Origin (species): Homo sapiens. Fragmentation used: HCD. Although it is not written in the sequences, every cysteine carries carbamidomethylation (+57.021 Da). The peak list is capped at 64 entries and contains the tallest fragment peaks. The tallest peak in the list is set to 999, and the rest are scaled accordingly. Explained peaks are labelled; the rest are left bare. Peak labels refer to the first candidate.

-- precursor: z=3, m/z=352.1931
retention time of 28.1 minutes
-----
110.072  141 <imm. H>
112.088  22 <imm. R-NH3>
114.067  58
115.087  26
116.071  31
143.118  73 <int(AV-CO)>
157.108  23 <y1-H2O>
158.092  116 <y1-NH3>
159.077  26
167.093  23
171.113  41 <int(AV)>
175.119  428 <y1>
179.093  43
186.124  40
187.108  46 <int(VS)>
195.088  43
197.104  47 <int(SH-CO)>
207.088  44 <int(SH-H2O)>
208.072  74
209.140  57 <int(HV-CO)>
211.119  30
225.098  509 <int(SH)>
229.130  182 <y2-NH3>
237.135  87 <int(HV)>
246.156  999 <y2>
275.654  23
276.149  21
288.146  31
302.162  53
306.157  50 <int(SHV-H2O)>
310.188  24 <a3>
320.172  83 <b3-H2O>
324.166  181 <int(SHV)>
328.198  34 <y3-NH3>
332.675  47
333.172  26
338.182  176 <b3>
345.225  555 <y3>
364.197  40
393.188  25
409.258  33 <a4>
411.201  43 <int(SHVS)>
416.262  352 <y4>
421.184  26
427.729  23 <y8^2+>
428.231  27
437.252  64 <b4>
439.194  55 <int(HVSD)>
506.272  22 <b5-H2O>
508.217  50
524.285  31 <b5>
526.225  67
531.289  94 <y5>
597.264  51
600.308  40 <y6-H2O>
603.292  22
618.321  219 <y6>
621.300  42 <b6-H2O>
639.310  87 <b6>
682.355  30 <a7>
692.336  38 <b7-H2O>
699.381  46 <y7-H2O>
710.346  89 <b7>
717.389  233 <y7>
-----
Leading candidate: LSHVSDAVAR (99%)
PTMs: none
Molecular formula: C44H75N15O15
Theoretical neutral mass: 1053.5567 Da
Precursor mass error: +0.7 ppm
Share of listed intensity explained: 86%
Backbone bonds with an ion: 8 of 9